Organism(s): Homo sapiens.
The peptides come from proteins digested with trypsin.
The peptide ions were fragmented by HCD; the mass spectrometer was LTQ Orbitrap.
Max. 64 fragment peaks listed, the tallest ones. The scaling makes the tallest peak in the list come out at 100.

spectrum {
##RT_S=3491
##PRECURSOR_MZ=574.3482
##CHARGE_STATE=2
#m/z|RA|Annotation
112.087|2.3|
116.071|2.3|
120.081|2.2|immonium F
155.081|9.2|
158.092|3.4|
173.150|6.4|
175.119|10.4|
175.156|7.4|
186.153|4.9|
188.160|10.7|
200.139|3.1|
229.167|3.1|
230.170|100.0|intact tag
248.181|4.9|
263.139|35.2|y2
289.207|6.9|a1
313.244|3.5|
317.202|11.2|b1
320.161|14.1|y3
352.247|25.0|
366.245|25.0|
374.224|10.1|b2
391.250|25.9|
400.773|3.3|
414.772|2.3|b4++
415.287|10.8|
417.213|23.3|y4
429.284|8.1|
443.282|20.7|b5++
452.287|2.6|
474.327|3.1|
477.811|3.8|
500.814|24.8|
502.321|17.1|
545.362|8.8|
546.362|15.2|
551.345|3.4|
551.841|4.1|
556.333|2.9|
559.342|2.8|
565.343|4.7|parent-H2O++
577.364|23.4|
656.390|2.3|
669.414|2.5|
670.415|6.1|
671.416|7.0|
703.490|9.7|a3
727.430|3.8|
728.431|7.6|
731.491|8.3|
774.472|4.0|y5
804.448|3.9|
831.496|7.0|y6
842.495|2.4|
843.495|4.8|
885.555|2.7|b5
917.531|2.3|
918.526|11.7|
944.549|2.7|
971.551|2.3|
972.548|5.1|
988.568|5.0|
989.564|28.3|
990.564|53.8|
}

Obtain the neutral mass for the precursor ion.
1146.682 Da, from (m/z − 1.00728) × 2.

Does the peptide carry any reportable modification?
Yes, as follows: a TMT 6/10/11-plex tag on the N-terminus and a TMT 6/10/11-plex tag on K3.

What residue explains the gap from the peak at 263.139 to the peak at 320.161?
The difference is 57.022, which corresponds to glycine (G), residue mass 57.021.

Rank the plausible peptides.
1) [+229.1629]-SGK[+229.1629]PGPF [0.95]

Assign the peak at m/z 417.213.
For m/z 417.213, the assignment is y4: the last 4 residues (PGPF), charge 1+.

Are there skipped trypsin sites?
No missed cleavages.